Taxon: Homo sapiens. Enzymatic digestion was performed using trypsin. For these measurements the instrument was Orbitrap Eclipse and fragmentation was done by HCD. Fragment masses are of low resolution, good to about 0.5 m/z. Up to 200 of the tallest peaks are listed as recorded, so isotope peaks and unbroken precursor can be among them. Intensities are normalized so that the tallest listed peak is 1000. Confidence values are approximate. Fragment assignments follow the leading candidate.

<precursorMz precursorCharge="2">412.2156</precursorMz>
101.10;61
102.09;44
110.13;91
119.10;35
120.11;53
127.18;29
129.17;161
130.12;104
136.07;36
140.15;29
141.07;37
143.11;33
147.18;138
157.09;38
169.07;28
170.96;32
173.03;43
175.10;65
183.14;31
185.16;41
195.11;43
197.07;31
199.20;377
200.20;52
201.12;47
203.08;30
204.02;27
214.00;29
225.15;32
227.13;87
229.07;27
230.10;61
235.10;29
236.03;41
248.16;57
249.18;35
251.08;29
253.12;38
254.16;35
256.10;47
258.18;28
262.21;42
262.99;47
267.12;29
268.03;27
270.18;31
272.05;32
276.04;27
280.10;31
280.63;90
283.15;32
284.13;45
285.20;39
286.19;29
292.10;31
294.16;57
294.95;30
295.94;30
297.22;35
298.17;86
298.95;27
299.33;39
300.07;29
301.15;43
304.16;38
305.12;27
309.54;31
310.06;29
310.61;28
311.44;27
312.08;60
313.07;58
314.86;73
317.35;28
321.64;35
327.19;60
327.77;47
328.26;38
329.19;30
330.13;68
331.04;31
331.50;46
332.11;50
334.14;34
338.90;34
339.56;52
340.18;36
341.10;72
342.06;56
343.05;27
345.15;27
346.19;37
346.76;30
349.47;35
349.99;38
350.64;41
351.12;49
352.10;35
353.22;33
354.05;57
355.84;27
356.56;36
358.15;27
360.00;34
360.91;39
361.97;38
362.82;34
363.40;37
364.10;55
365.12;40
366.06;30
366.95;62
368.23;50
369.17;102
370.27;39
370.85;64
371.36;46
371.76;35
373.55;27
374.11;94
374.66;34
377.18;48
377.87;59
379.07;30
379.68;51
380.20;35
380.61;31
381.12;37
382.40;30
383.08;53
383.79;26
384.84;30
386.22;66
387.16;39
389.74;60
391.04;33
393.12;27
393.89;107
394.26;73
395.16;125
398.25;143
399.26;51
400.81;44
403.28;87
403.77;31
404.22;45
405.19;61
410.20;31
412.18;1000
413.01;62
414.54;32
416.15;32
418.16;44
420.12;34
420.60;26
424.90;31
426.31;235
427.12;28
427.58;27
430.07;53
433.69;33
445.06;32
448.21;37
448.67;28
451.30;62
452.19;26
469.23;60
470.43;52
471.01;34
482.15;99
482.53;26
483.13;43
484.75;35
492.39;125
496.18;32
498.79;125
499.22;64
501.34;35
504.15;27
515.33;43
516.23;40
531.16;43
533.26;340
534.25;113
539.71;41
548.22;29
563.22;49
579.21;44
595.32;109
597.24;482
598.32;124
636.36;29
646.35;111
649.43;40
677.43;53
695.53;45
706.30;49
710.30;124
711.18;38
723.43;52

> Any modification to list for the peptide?
Yes, the peptide has oxidation on M5.

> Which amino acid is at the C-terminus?
Lysine, symbol K.

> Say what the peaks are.
147.18 -> y1 +K, 248.16 -> y2 +T, 395.16 -> y3 +M[+15.9949], 482.15 -> y4 +S, 597.24 -> y5 +D, 710.30 -> y6 +I, 227.13 -> b2 +LI, 129.17 -> y1-H2O, 377.18 -> y3-H2O, 199.20 -> a2, 403.28 -> precursor-H2O²⁺, 598.32 -> y5 13C, 711.18 -> y6 13C

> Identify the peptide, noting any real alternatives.
LIDSM[+15.9949]TK (high)

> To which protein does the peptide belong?
Transcription factor COE3 (EBF3, Q9H4W6), residues 130 to 136; the same sequence is also encoded elsewhere (other genes: 1).

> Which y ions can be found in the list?
y1, y2, y3, y4, y5 and y6.

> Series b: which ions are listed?
b2.